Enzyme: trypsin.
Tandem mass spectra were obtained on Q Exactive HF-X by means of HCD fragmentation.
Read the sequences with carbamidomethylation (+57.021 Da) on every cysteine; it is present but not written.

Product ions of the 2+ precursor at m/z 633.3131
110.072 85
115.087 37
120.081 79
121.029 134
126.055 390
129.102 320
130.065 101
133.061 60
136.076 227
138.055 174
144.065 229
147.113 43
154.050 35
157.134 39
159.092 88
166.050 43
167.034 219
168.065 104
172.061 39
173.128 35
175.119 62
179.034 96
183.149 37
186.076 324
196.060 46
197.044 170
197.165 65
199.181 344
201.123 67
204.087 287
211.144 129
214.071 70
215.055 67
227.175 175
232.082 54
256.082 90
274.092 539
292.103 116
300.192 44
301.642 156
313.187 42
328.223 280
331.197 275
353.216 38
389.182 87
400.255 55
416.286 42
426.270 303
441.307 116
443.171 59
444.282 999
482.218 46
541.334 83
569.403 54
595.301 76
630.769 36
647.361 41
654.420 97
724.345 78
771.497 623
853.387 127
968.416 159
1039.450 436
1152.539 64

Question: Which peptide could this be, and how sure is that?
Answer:
#1 LLADEELFCR (confident, 99%)

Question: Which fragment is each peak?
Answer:
ion	m/z
y8	1039.450
a2	199.181
b2	227.175
y7	968.416
y6	853.387
immonium F	120.081
y5	724.345
y4	595.301
y9	1152.539
y1	175.119
y3	482.218

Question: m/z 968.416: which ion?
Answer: The m/z 968.416 peak is y7, meaning the last 7 residues (DEELFCR), charge 1+.

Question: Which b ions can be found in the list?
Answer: b2.